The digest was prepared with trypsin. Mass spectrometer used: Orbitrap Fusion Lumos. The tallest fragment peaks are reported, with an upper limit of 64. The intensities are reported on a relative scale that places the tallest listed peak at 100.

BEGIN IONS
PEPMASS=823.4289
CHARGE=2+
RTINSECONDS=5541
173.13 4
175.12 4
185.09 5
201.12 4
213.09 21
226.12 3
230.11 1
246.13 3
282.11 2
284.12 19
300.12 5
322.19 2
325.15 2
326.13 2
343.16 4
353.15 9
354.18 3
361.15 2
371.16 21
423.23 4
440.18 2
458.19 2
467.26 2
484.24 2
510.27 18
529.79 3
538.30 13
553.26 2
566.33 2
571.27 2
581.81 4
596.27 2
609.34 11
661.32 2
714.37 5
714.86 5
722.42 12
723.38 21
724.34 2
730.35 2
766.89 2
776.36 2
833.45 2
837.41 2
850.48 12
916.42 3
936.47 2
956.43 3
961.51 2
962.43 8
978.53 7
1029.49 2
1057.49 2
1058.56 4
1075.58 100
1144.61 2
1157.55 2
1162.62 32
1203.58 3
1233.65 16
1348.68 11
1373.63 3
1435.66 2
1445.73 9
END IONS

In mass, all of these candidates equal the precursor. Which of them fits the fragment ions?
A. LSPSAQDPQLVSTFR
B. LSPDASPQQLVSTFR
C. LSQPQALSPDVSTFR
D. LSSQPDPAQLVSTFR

B, LSPDASPQQLVSTFR. Matching the b and y ions to the spectrum gives 12 for A, 20 for B, 9 for C and 11 for D.

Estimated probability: 99%
Matched peaks: 175.12 is y1 | 322.19 is y2 | 423.23 is y3 | 510.27 is y4 | 609.34 is y5 | 722.42 is y6 | 850.48 is y7 | 978.53 is y8 | 1075.58 is y9 | 538.30 is y9(2+) | 1162.62 is y10 | 581.81 is y10(2+) | 1233.65 is y11 | 1348.68 is y12 | 1445.73 is y13 | 723.38 is y13(2+) | 766.89 is y14(2+) | 201.12 is b2 | 484.24 is b5 | 571.27 is b6 | 833.45 is y7-NH3 | 961.51 is y8-NH3 | 1058.56 is y9-NH3 | 529.79 is y9-NH3(2+) | 1144.61 is y10-H2O | 714.37 is y13-H2O(2+) | 714.86 is y13-NH3(2+) | 553.26 is b6-H2O | 173.13 is a2 | 185.09 is internal-SP | 213.09 is internal-PD | 226.12 is internal-PQ | 282.11 is internal-SPD-H2O | 284.12 is internal-PDA | 300.12 is internal-SPD | 354.18 is internal-PQQ | 371.16 is internal-SPDA | 467.26 is internal-PQQL | 566.33 is internal-PQQLV | 596.27 is internal-PDASPQ
Likely interfering peptide: C[Carbamidomethyl]LSEQIADAYSSFR, charge 2, m/z 823.88; its peaks: 361.15 is b3 | 730.35 is y6 | 916.42 is y8 | 1029.49 is y9 | 1373.63 is y12